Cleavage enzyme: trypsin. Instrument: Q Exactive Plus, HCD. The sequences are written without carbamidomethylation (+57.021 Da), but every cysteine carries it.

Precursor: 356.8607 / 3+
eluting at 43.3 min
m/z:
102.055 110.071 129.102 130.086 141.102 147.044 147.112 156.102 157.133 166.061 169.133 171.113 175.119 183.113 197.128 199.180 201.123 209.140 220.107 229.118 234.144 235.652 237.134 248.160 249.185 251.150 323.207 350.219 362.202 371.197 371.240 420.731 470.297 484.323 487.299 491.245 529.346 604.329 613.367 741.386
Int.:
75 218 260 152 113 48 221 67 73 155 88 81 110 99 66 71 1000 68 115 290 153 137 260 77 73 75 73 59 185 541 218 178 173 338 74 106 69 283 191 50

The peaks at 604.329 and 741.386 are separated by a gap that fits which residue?
That is a gap of 137.057, so it matches histidine (H) (residue mass 137.059).

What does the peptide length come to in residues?
It has 10 residues.

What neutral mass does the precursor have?
That works out to 1067.560 Da: (m/z − 1.00728) × 3.

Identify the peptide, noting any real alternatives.
  DLVHLEGASK (prob. 99%)

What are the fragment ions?
- Imm-E, 102.055
- Imm-H, 110.071
- y1-H2O, 129.102
- y1-NH3, 130.086
- y1, 147.112
- a2, 201.123
- int VH-CO, 209.140
- b2, 229.118
- y2, 234.144
- int VH, 237.134
- int HL, 251.150
- int LVH, 350.219
- y4, 362.202
- y7^2+, 371.197
- y8^2+, 420.731
- y5, 491.245
- y6, 604.329
- y7, 741.386